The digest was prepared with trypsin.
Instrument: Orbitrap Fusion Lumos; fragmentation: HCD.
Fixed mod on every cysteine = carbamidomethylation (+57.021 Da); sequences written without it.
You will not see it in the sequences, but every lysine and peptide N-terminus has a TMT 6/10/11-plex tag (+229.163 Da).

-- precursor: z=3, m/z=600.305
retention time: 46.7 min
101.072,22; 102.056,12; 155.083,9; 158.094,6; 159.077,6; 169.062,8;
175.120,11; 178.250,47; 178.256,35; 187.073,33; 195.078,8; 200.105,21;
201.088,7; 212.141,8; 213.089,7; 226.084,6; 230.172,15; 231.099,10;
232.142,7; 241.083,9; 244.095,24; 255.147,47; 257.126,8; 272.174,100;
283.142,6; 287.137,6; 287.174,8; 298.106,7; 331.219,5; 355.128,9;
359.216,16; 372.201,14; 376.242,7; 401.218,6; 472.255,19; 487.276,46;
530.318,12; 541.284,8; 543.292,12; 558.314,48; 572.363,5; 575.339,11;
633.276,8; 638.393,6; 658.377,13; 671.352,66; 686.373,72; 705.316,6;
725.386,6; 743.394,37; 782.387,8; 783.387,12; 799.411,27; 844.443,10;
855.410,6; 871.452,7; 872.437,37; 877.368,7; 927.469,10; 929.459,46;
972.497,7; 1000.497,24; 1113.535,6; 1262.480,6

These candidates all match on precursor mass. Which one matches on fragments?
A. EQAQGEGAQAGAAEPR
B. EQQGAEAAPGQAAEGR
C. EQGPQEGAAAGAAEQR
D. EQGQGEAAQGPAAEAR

A, which is EQAQGEGAQAGAAEPR.

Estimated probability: 0.99
Labelled peaks:
mz,ion
101.072,Q immonium
102.056,E immonium
158.094,y1-NH3
159.077,int GE-CO
169.062,int GE-H2O
175.120,y1
187.073,int GE
200.105,int QA
201.088,int AE
226.084,int GEG-H2O
230.172,cleaved tag
244.095,int GEG
255.147,y2-NH3
257.126,int AQG
272.174,y2
331.219,a1
359.216,b1
401.218,y3
472.255,y4
487.276,b2
530.318,a3
541.284,b3-NH3
543.292,y5
558.314,b3
658.377,a4
671.352,y7
686.373,b4
725.386,b5-H2O
743.394,b5
782.387,y8-NH3
799.411,y8
844.443,a6
855.410,b6-NH3
872.437,b6
927.469,y10
929.459,b7
972.497,a8
1000.497,b8
1113.535,y12